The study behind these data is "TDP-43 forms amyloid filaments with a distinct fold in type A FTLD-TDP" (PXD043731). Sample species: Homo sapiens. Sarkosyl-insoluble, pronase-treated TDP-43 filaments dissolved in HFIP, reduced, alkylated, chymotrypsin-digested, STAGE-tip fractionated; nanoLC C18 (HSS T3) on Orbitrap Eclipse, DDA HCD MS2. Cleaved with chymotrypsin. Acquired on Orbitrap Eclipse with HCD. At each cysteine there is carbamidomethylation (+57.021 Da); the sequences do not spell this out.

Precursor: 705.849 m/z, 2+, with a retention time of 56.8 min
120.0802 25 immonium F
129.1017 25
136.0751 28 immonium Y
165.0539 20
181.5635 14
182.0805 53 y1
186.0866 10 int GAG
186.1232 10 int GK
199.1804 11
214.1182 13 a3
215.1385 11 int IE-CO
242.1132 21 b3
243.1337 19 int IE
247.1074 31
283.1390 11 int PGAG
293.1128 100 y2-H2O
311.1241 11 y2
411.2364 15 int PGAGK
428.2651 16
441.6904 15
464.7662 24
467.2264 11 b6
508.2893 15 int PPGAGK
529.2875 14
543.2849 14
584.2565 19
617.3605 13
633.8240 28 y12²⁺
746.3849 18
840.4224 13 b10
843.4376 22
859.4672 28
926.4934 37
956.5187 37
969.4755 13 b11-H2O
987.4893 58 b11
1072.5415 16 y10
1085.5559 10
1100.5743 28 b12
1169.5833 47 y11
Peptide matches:
#1 SGPPGAGKSTFIEY, probability 99%
PTMs: none | Calculated monoisotopic mass: 1409.6827 Da | Intensity explained: 60% | Bonds covered: 8 of 13 | From protein: Methylmalonic aciduria type A protein, mitochondrial (MMAA, Q8IVH4) | Organism: Homo sapiens | Order taken from the database: S1-G2, G5-A6, G7-T10